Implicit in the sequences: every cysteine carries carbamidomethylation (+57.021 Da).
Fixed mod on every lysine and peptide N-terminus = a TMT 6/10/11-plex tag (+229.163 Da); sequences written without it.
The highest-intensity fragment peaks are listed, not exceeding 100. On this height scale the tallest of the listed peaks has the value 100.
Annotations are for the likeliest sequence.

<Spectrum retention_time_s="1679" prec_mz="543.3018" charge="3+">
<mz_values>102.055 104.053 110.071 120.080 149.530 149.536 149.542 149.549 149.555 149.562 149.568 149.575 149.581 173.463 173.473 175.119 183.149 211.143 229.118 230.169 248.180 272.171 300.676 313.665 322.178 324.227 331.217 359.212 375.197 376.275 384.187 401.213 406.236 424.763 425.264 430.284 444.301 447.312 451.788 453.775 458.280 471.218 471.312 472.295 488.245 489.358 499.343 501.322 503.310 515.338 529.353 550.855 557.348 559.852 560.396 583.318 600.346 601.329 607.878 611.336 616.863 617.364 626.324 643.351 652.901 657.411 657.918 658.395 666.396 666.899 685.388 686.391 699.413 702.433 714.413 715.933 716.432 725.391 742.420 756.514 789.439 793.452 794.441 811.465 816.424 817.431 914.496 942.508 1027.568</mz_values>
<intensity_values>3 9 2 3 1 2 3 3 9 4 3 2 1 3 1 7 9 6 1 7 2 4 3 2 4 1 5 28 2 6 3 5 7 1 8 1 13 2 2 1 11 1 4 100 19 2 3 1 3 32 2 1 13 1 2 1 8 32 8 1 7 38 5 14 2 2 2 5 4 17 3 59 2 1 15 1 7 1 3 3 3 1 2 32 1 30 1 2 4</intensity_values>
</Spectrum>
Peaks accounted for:
175.119  y1 +R
401.213  y3 +PE
488.245  y4 +S
601.329  y5 +L
714.413  y6 +L
811.465  y7 +P
406.236  y7^2+
942.508  y8 +M
359.212  b1 +E
458.280  b2 +V
557.348  b3 +V
686.391  b4 +E
817.431  b5 +M
1027.568  b7 +PL
384.187  y3-NH3
471.218  y4-NH3
583.318  y5-H2O
793.452  y7-H2O
794.441  y7-NH3
331.217  a1
430.284  a2
529.353  a3
658.395  a4
789.439  a5
183.149  int(PL-CO)
211.143  int(PL)
229.118  int(VE)
324.227  int(PLL)
102.055  immonium E
104.053  immonium M
230.169  intact tag
Call: EVVEMPLLSPER, probability 0.99
Modifications: only the fixed ones; Chemical formula: C69[13C]4H123N16[15N]O22S; Mass error: -1.1 ppm; Bond coverage: 10 of 11; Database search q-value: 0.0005; Protein's organism: Chaetomium thermophilum

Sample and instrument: The sample derives from Thermochaetoides thermophila. Conditions of this sample: strain: CGMCC 3.17990; material: mycelium; medium: CCM medium; time: 3 days growth; temperature: 30, 50 and 55 °C mixed in one TMT set; fraction: 11. Digestion of the proteins employed trypsin. Fragmentation by HCD; spectra measured on Q Exactive Plus.